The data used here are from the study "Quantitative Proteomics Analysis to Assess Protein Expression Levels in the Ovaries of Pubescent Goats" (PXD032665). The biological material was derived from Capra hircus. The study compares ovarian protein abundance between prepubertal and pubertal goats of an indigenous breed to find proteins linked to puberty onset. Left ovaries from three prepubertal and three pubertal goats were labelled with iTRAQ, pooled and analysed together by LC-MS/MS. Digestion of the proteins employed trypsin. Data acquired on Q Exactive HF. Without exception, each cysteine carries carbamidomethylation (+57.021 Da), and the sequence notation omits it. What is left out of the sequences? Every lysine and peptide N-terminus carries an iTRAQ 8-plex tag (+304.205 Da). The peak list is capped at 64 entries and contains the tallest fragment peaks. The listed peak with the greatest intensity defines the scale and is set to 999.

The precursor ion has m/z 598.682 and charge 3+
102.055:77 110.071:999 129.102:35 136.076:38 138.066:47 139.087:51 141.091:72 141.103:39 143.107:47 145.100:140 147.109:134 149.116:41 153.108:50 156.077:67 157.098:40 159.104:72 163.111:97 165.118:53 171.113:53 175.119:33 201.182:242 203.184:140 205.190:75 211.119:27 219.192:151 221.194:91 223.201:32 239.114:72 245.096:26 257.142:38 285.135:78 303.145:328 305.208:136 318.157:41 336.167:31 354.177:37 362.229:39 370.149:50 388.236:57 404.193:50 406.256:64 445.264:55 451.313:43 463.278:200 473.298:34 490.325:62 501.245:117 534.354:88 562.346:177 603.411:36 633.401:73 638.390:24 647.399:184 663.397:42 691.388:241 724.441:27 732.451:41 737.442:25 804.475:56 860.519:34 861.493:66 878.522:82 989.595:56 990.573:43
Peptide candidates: {"TGVELGKPTHF": "99%"}
Mods: only the fixed ones
Molecular formula: C68[13C]14H132N20[15N]2O22
Monoisotopic mass: 1793.0297 Da
Matched intensity: 60%
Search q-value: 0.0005
Observed mass: 1793.024 Da
Specificity: one end was not made by the enzyme
Fragment matches: imm(E) = 102.055, imm(H) = 110.071, internal GV-CO = 129.102, internal GV = 157.098, internal LG = 171.113, internal TH-CO = 211.119, internal TH = 239.114, y2-H2O = 285.135, y2 = 303.145, tag ion = 305.208, internal PTH-H2O = 318.157, internal PTH = 336.167, y3 = 404.193, b1 = 406.256, b2-H2O = 445.264, b2 = 463.278, internal GK = 490.325, y4 = 501.245, a3 = 534.354, b3 = 562.346, internal LGK = 603.411, b7-H2O^2+ = 638.390, b7^2+ = 647.399, a4 = 663.397, b4 = 691.388, internal ELGK = 732.451, b9-H2O^2+ = 737.442, b5 = 804.475, b6 = 861.493, y6 = 990.573